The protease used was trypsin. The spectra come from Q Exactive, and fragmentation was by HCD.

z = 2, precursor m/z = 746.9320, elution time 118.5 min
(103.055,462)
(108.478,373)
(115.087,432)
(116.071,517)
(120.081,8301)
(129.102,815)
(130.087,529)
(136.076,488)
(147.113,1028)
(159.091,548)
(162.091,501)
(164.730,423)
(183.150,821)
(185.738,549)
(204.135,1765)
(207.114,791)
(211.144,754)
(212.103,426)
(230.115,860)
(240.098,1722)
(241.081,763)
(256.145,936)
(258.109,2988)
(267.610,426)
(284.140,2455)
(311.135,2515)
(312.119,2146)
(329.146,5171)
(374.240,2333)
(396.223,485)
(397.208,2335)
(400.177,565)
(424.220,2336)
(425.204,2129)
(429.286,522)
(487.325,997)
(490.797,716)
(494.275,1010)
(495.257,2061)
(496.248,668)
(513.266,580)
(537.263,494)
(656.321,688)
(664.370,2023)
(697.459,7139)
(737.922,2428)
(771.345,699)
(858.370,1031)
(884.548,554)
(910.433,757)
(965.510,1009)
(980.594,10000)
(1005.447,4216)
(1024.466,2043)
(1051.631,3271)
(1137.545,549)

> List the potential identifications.
- QEALAPWPIIGLGK, 99%

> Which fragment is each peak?
y9 = 980.594, y7 = 697.459, b3 = 329.146, y10 = 1051.631, b2 = 258.109, b3-H2O = 311.135, int(PW) = 284.140, precursor-H2O^2+ = 737.922, b4-H2O = 424.220, y4 = 374.240, b3-NH3 = 312.119, b4-NH3 = 425.204, b5-H2O = 495.257, y2 = 204.135, b2-H2O = 240.098, y1 = 147.113, int(PWPI) = 494.275, y5 = 487.325, int(PW-CO) = 256.145, a2 = 230.115, int(PI-CO) = 183.150, y1-H2O = 129.102, b2-NH3 = 241.081, int(PI) = 211.144, y9^2+ = 490.797, b5 = 513.266, immonium W = 159.091, y1-NH3 = 130.087

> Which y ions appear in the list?
y1, y2, y4, y5, y7, y9 and y10.

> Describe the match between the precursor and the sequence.
The mass error is +3.0 ppm, as the calculated m/z is 746.9298.

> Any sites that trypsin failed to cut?
There are none.